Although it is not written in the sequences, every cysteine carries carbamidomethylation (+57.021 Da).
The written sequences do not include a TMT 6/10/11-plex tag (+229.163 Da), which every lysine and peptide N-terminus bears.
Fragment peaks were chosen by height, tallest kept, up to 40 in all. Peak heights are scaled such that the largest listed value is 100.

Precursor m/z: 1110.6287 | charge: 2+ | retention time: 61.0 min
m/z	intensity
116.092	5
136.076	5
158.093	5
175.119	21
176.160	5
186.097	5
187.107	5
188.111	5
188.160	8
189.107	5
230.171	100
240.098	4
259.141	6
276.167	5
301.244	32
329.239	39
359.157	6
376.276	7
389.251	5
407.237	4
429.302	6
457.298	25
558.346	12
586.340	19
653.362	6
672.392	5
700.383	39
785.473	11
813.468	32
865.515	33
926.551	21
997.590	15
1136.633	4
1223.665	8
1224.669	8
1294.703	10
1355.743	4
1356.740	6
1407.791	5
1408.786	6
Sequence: VQENLLASGVDLVTYITR (confidence 99%)
Mods: only the fixed ones
Precursor error: +2.9 ppm
Explained intensity: 90%
Bond coverage: 13 of 17
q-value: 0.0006
From protein: V-type proton ATPase subunit C 1 (Atp6v1c1, Q9Z1G3)
Location: 87-104
Taxon: Mus musculus
Neutral mass: 2219.243 Da
Residues the ladder does not order: G9-D11, L12-V13, T14-Y15
Annotated peaks:
136.08: immonium Y
158.09: y1-NH3
175.12: y1
230.17: whole tag
259.14: y2-NH3
276.17: y2
301.24: a1
329.24: b1
359.16: int SGVD
389.25: y3
429.30: a2
457.30: b2
558.35: a3
586.34: b3
653.36: y5
672.39: a4
700.38: b4
785.47: a5
813.47: b5
865.52: y7
926.55: b6
997.59: b7
1136.63: y10
1223.67: y11
1224.67: y11 13C
1294.70: y12
1355.74: b11
1356.74: b11 13C
1407.79: y13
1408.79: y13 13C

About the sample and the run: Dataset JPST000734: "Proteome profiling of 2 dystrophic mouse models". The sample derives from Mus musculus. Recorded for this sample: strain: C57BL/6 background; material: tibialis anterior muscle; health: mixed: healthy and Duchenne muscular dystrophy models; time: 16 weeks of age; multiplexed genotypes: wild type, mdx, mdx52 (3 mice each); fraction: IEF fraction 37. Digested with trypsin. Fragmentation: HCD; instrument: Q Exactive.